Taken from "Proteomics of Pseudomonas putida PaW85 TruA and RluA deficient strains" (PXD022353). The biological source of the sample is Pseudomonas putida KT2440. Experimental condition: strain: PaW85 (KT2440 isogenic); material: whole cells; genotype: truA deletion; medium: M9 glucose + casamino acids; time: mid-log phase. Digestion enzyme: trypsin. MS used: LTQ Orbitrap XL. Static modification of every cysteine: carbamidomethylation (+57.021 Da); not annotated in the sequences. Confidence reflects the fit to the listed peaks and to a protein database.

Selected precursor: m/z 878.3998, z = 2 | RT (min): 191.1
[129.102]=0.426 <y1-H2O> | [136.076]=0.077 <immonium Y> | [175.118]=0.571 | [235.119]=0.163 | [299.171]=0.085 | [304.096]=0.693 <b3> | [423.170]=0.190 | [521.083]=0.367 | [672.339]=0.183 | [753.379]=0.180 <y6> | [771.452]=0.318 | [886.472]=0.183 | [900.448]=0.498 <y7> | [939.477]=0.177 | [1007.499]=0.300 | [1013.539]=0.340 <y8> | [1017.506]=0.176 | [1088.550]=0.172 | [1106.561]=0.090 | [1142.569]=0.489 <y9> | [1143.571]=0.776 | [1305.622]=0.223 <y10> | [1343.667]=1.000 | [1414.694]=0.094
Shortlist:
- MGDFYEIFYEDAKK, 90%
Calculated mass: 1754.7862 Da
Explained intensity: 38%
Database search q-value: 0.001
From protein: DNA mismatch repair protein MutS (mutS, Q88ME7)
Location: 30-43
Protein's organism: Pseudomonas putida